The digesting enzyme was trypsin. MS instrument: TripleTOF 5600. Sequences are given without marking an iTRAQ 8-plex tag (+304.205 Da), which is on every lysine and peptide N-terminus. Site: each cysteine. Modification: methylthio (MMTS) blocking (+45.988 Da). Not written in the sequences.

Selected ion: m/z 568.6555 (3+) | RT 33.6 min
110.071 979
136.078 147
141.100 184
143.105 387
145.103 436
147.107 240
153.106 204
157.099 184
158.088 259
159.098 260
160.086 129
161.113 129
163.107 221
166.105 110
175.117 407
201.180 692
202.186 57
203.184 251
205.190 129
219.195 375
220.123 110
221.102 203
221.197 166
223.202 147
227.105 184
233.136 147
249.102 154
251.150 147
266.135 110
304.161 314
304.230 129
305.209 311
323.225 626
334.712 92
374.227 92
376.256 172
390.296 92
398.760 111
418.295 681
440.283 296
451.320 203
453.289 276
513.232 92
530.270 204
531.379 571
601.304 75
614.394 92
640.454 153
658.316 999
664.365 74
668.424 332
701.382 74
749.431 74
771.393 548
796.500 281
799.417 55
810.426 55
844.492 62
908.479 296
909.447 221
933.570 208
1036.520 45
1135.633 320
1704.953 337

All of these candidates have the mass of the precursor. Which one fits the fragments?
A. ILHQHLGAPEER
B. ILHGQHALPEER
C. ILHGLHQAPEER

It is A, ILHQHLGAPEER. Matches among the b and y ions: 11 for A, 5 for B and 6 for C.

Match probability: 0.99
Peak assignments: 110.071: immonium H; 175.117: y1; 304.161: y2; 390.296: a1; 398.760: b4++; 418.295: b1; 513.232: y4-NH3; 531.379: b2; 601.304: y5; 640.454: a3; 658.316: y6; 771.393: y7; 796.500: b4; 933.570: b5; 1036.520: y9